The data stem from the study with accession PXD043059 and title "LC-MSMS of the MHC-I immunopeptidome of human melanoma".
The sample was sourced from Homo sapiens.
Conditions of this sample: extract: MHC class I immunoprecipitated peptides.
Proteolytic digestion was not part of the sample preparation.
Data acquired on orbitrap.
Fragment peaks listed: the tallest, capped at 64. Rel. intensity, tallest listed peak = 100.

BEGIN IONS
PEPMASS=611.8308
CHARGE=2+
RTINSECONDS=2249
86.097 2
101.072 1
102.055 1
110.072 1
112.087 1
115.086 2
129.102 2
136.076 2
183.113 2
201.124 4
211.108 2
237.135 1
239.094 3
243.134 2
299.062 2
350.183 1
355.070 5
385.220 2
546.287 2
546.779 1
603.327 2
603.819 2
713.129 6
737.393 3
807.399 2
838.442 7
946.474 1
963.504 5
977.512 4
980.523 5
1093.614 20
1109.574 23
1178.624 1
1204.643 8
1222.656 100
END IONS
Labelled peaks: imm(L/I) = 86.097, imm(Q) = 101.072, a1 = 102.055, imm(R-NH3) = 112.087, imm(Y) = 136.076, a2 = 201.124, b2-H2O = 211.108, y2-NH3 = 243.134, b3 = 385.220, b9^2 = 546.287, y6 = 737.393, b7 = 807.399, y7 = 838.442, b8-NH3 = 946.474, b8 = 963.504, y8-NH3 = 977.512, y9 = 1093.614, p = 1222.656
Suggested sequence: EVRTGTYRQL - highly likely; or LDRTSSFRQI - less likely
The evidence is split between these peptides.
Chemical formula: C52H87N17O17 | Monoisotopic mass: 1221.6466 Da | Mass error: +0.4 ppm | Explained intensity: 71% | Cleavages seen: 6 of 9 | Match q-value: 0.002 | Observed mass: 1221.647 Da | Order not shown by the fragments: V2-R3, G5-Y7